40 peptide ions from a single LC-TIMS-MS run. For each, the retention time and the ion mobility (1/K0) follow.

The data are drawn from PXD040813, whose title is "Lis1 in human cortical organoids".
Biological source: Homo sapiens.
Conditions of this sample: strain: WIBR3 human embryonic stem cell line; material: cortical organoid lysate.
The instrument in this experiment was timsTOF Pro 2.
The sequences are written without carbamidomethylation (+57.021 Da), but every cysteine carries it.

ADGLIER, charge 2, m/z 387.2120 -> 1/K0 0.731, RT 16.8 min
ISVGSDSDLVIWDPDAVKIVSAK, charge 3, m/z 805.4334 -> 1/K0 0.980, RT 73.3 min
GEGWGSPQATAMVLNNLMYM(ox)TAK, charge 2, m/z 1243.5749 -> 1/K0 1.301, RT 87.3 min
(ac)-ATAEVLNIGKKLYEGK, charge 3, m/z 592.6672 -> 1/K0 0.837, RT 63.7 min
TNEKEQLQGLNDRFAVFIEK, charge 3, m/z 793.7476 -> 1/K0 0.947, RT 57.5 min
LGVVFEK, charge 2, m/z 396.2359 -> 1/K0 0.717, RT 33.1 min
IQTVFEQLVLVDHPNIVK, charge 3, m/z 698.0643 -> 1/K0 0.918, RT 71.2 min
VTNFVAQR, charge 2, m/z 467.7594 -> 1/K0 0.777, RT 16.6 min
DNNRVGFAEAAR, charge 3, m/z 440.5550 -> 1/K0 0.749, RT 17.6 min
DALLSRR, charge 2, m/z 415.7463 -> 1/K0 0.764, RT 9.6 min
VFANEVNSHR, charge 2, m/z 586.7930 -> 1/K0 0.885, RT 10.4 min
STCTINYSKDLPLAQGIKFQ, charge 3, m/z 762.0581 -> 1/K0 0.981, RT 60.8 min
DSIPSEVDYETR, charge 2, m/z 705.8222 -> 1/K0 0.935, RT 37.5 min
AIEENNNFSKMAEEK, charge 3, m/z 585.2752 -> 1/K0 0.835, RT 26.7 min
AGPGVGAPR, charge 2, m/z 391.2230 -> 1/K0 0.719, RT 8.7 min
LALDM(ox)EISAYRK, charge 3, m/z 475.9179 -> 1/K0 0.756, RT 39.3 min
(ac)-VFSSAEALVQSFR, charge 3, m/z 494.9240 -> 1/K0 0.786, RT 41.5 min
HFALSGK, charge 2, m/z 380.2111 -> 1/K0 0.761, RT 8.6 min
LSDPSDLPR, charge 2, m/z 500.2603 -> 1/K0 0.804, RT 25.4 min
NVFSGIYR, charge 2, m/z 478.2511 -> 1/K0 0.765, RT 40.3 min
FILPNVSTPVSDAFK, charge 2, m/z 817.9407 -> 1/K0 1.015, RT 72.1 min
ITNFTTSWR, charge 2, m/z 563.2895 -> 1/K0 0.848, RT 40.4 min
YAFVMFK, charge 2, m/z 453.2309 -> 1/K0 0.757, RT 53.6 min
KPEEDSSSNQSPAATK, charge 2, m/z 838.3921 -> 1/K0 0.983, RT 4.0 min
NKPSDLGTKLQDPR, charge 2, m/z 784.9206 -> 1/K0 0.972, RT 17.4 min
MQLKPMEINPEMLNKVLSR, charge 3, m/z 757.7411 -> 1/K0 0.968, RT 68.6 min
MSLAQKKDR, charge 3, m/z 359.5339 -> 1/K0 0.674, RT 2.3 min
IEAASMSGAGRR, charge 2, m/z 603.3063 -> 1/K0 0.914, RT 9.1 min
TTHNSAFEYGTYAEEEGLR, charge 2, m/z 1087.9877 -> 1/K0 1.138, RT 44.4 min
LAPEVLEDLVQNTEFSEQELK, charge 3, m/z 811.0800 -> 1/K0 0.959, RT 85.8 min
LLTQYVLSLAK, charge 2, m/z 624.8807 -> 1/K0 0.909, RT 66.7 min
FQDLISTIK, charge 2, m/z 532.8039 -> 1/K0 0.845, RT 50.3 min
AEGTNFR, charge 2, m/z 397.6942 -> 1/K0 0.721, RT 6.5 min
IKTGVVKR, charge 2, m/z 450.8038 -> 1/K0 0.784, RT 3.7 min
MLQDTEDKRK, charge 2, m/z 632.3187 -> 1/K0 0.889, RT 3.3 min
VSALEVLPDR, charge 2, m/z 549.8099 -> 1/K0 0.833, RT 45.9 min
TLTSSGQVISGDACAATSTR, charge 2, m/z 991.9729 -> 1/K0 1.130, RT 35.4 min
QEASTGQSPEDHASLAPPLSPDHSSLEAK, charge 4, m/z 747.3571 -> 1/K0 0.973, RT 39.6 min
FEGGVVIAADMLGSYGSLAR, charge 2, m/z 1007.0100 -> 1/K0 1.134, RT 81.4 min
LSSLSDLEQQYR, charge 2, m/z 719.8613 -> 1/K0 0.943, RT 48.3 min